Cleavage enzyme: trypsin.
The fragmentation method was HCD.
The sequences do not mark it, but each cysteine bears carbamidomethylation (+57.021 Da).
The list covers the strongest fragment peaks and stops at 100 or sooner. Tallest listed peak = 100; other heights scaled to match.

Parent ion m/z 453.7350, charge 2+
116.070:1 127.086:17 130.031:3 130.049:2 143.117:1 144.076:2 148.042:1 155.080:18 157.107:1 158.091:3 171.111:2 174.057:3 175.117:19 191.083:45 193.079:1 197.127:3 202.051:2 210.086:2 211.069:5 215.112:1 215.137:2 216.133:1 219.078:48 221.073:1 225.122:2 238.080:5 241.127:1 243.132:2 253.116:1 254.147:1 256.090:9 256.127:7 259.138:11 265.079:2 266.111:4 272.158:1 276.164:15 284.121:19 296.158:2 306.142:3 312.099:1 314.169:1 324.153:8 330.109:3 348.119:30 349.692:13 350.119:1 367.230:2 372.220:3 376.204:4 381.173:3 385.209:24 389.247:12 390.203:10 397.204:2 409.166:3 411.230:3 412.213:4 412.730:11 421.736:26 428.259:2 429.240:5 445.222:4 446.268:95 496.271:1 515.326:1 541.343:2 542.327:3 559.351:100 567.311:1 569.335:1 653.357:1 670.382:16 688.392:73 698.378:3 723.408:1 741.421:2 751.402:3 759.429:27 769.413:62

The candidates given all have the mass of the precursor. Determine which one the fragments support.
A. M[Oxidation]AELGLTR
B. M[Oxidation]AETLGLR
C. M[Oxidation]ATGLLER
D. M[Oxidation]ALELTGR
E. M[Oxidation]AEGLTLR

The answer is A, M[Oxidation]AELGLTR.

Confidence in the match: secure, 99%
Peak identities: {"int(LG-CO)": 143.117, "b2-CH4SO": 155.080, "y1-H2O": 157.107, "y1-NH3": 158.091, "int(LG)": 171.111, "y1": 175.117, "a2": 191.083, "int(LT-H2O)": 197.127, "int(LT)": 215.137, "b2": 219.078, "int(EL-H2O)": 225.122, "int(EL)": 243.132, "int(GLT-H2O)": 254.147, "y2-NH3": 259.138, "int(GLT)": 272.158, "y2": 276.164, "b3-CH4SO": 284.121, "int(AEL-H2O)": 296.158, "int(AEL)": 314.169, "b3-H2O": 330.109, "b3": 348.119, "y3-NH3": 372.220, "y3": 389.247, "b4-CH4SO": 397.204, "precursor-CH4SO 2+": 421.736, "y4-H2O": 428.259, "y4-NH3": 429.240, "precursor-NH3 2+": 445.222, "y4": 446.268, "y5-H2O": 541.343, "y5-NH3": 542.327, "y5": 559.351, "b6-CH4SO": 567.311, "y6-H2O": 670.382, "y6": 688.392, "y7-H2O": 741.421, "y7": 759.429}